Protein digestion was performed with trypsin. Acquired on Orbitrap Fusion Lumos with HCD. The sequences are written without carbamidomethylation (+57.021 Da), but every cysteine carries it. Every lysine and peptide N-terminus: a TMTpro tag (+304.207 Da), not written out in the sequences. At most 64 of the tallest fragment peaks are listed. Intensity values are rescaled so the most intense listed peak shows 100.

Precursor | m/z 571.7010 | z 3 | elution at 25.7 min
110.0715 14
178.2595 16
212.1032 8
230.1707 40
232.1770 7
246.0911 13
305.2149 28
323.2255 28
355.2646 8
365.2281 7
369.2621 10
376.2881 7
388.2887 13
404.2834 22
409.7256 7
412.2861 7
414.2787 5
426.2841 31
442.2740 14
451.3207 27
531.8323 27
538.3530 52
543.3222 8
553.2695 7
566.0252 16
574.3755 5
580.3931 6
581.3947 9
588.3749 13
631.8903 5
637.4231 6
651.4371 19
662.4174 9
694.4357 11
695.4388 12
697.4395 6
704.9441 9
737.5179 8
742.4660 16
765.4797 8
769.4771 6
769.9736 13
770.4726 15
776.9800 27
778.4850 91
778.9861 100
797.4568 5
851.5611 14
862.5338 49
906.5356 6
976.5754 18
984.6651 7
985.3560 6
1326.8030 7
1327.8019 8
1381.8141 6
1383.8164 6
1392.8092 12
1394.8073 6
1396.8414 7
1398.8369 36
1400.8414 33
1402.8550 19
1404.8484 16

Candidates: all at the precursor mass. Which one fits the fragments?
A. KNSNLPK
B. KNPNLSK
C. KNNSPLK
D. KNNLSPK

Answer: B
Count of matched b and y ions: 8 for A, 13 for B, 8 for C and 8 for D.

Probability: 99%
Peak identities:
538.3530: y2
862.5338: y5
426.2841: b2^2+
305.2149: tag ion
531.8323: b4^2+
451.3207: y1
651.4371: y3
976.5754: y6
566.0252: precursor-NH3^3+
851.5611: b2
588.3749: b5^2+
369.2621: b1^2+
765.4797: y4
737.5179: b1
631.8903: b6^2+